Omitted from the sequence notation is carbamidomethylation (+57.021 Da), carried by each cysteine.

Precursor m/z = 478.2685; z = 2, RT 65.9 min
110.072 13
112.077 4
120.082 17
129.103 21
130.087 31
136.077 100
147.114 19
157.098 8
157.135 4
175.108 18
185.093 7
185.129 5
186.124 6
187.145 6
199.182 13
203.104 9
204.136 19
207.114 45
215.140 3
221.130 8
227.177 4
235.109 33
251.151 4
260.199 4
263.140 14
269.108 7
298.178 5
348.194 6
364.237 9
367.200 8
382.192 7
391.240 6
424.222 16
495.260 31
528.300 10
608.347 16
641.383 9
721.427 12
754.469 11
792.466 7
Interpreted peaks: 129.10 is y1-H2O, 130.09 is y1-NH3, 136.08 is imm. Y, 147.11 is y1, 157.14 is internal AL-CO, 185.13 is internal AL, 186.12 is y2-H2O, 199.18 is internal LI-CO, 204.14 is y2, 207.11 is a2, 227.18 is internal LI, 235.11 is b2, 348.19 is b3, 367.20 is y3, 424.22 is y4, 495.26 is y5, 608.35 is y6, 721.43 is y7, 792.47 is y8
Plausible peptides:
#1 YALIAGYGK 0.99
PTMs: none
Formula: C46H70N10O12
Calculated mass: 954.5175 Da
Explained intensity: 69%
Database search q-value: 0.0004
Source protein: Lipid-binding protein (PIL1, A0A1D8PDD1)
Protein's organism: Candida albicans
Precursor neutral mass: 954.522 Da
Stretches of unproven order: none

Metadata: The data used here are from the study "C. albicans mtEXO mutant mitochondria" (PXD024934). Taxonomy: Candida albicans. The sample: material: isolated mitochondria; extract: FASP trypsin digest. Cleavage enzyme: trypsin. Acquired on LTQ Orbitrap Elite with HCD.